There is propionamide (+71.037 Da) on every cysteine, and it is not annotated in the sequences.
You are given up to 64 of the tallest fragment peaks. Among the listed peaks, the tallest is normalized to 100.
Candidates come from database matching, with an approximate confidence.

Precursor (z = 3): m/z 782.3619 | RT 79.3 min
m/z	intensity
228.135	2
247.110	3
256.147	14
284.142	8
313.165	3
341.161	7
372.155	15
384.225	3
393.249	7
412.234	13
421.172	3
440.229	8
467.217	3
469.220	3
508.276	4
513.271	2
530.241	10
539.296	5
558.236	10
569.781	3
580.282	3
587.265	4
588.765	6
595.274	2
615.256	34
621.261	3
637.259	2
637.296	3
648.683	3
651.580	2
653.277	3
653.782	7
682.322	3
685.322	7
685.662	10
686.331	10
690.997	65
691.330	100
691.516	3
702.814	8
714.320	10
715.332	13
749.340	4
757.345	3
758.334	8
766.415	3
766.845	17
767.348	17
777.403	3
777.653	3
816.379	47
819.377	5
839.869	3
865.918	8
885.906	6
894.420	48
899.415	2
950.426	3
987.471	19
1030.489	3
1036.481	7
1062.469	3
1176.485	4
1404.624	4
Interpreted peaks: 393.25 y3, 508.28 y4, 682.32 y5, 819.38 y6, 467.22 y7^2, 1062.47 y8, 588.77 y9^2, 653.28 y10^2, 1404.62 y11, 702.81 y11^2, 766.85 y12^2, 816.38 y13^2, 865.92 y14^2, 894.42 y15^2, 987.47 y16^2, 691.00 y17^3, 372.16 b3, 558.24 b4, 615.26 b5, 714.32 b6, 758.33 y12-NH3^2, 885.91 y15-NH3^2, 247.11 a2, 530.24 a4, 587.27 a5, 686.33 a6, 228.14 int. VQ, 284.14 int. PW, 341.16 int. PWG, 384.23 int. GVVQ, 440.23 int. PWGV, 539.30 int. PWGVV, 691.33 y17^3 13C, 767.35 y12^2 13C
Peptide call: [-17.0265]-QYPWGVVQVENENHCDFVK
Confidence in the match: near certain
Mods: cyclisation to pyroglutamate on the N-terminus; Chemical formula: C106H149N27O32S; Precursor mass error: +2.4 ppm; Intensity explained: 79%; Bond coverage: 15 of 18; Precursor neutral mass: 2344.064 Da

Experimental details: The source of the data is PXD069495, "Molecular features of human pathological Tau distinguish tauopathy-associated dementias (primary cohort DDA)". Sample species: Homo sapiens. Experimental condition: material: cerebral cortex; clinical group: chronic traumatic encephalopathy; extract: sarkosyl-insoluble fraction. The protein sample was treated with trypsin for digestion. Run on timsTOF Pro.